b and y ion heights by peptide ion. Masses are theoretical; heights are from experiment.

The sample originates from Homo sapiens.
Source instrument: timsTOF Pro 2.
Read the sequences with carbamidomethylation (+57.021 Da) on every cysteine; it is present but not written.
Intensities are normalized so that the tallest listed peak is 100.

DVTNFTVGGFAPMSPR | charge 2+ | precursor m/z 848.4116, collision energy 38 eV
272.17 | 29 <y2+>
316.15 | 26 <b3+>
359.20 | 42 <y3+>
430.19 | 9 <b4+>
577.26 | 86 <b5+>
587.30 | 92 <y5+>
658.33 | 100 <y6+>
678.31 | 37 <b6+>
777.38 | 29 <b7+>
805.40 | 9 <y7+>
834.40 | 19 <b8+>
862.42 | 52 <y8+>
891.42 | 10 <b9+>
919.45 | 62 <y9+>
1018.51 | 22 <y10+>
1038.49 | 30 <b10+>
1109.53 | 34 <b11+>
1119.56 | 21 <y11+>

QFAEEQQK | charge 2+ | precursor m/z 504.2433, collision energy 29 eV
275.17 | 34 <y2+>
276.13 | 58 <b2+>
347.17 | 91 <b3+>
532.27 | 35 <y4+>
661.32 | 100 <y5+>
732.35 | 88 <y6+>
879.42 | 32 <y7+>

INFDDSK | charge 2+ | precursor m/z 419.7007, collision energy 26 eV
228.13 | 33 <b2+>
234.14 | 76 <y2+>
349.17 | 36 <y3+>
464.20 | 100 <y4+>
611.27 | 33 <y5+>
725.31 | 31 <y6+>

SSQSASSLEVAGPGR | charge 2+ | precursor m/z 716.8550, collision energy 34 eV
303.13 | 43 <b3+>
329.19 | 61 <y3+>
386.21 | 100 <y4+>
390.16 | 20 <b4+>
457.25 | 46 <y5+>
461.20 | 52 <b5+>
548.23 | 41 <b6+>
556.32 | 36 <y6+>
635.26 | 28 <b7+>
685.36 | 62 <y7+>
748.35 | 18 <b8+>
798.45 | 21 <y8+>
877.39 | 9 <b9+>
885.48 | 21 <y9+>
972.51 | 34 <y10+>
976.46 | 21 <b10+>
1043.55 | 9 <y11+>
1130.58 | 20 <y12+>

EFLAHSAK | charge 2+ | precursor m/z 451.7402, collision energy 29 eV
218.15 | 9 <y2+>
277.12 | 21 <b2+>
305.18 | 41 <y3+>
390.20 | 10 <b3+>
442.24 | 87 <y4+>
513.28 | 100 <y5+>
598.30 | 3 <b5+>
626.36 | 87 <y6+>
685.33 | 8 <b6+>
756.37 | 18 <b7+>
773.43 | 19 <y7+>

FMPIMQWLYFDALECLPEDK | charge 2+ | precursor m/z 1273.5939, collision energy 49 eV
279.12 | 79 <b2+>
376.17 | 77 <b3+>
391.18 | 84 <y3+>
488.24 | 100 <y4+>
489.25 | 75 <b4+>
601.32 | 79 <y5+>
620.29 | 39 <b5+>
748.35 | 80 <b6+>
761.35 | 39 <y6+>
890.39 | 54 <y7+>
934.43 | 39 <b7+>
1047.52 | 48 <b8+>
1074.51 | 18 <y9+>
1189.54 | 68 <y10+>
1336.61 | 46 <y11+>

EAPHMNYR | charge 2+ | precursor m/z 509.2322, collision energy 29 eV
435.20 | 48 <b4+>
452.23 | 79 <y3+>
566.24 | 29 <b5+>
583.27 | 71 <y4+>
720.32 | 100 <y5+>
817.38 | 54 <y6+>

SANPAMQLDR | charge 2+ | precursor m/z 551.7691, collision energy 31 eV
273.12 | 43 <b3+>
290.15 | 9 <y2+>
370.17 | 16 <b4+>
403.23 | 55 <y3+>
441.21 | 22 <b5+>
531.29 | 95 <y4+>
572.25 | 15 <b6+>
662.33 | 100 <y5+>
733.37 | 68 <y6+>
813.39 | 8 <b8+>
830.42 | 73 <y7+>
928.42 | 10 <b9+>
944.46 | 22 <y8+>

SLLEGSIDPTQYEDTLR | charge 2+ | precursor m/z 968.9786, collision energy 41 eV
288.20 | 51 <y2+>
314.21 | 62 <b3+>
389.25 | 25 <y3+>
443.25 | 95 <b4+>
500.27 | 100 <b5+>
504.28 | 30 <y4+>
587.30 | 60 <b6+>
633.32 | 58 <y5+>
700.39 | 64 <b7+>
796.38 | 15 <y6+>
815.41 | 29 <b8+>
912.47 | 56 <b9+>
924.44 | 24 <y7+>
1013.51 | 55 <b10+>
1025.49 | 27 <y8+>
1122.54 | 46 <y9+>
1237.57 | 42 <y10+>
1350.65 | 29 <y11+>
1437.69 | 24 <y12+>

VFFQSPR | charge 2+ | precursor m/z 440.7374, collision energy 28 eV
247.14 | 14 <b2+>
272.17 | 3 <y2+>
359.20 | 24 <y3+>
487.26 | 44 <y4+>
634.33 | 100 <y5+>
781.40 | 40 <y6+>

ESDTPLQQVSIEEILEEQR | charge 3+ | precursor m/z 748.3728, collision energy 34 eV
217.08 | 23 <b2+>
303.18 | 34 <y2+>
332.11 | 24 <b3+>
394.22 | 36 <y6++>
432.22 | 14 <y3+>
433.16 | 49 <b4+>
530.21 | 19 <b5+>
561.26 | 54 <y4+>
579.80 | 25 <y9++>
643.29 | 25 <b6+>
674.35 | 100 <y5+>
771.35 | 29 <b7+>
787.43 | 63 <y6+>
800.91 | 13 <y13++>
899.41 | 6 <b8+>
905.98 | 23 <y15++>
916.47 | 31 <y7+>
956.50 | 20 <y16++>
998.48 | 17 <b9+>
1045.52 | 20 <y8+>
1085.51 | 6 <b10+>
1158.60 | 7 <y9+>
1245.63 | 19 <y10+>
1456.68 | 31 <b13+>

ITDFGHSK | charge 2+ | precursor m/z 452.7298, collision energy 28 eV
215.14 | 9 <b2+>
234.14 | 20 <y2+>
330.17 | 16 <b3+>
371.20 | 44 <y3+>
428.23 | 56 <y4+>
575.29 | 52 <y5+>
690.32 | 84 <y6+>
758.35 | 10 <b7+>
791.37 | 100 <y7+>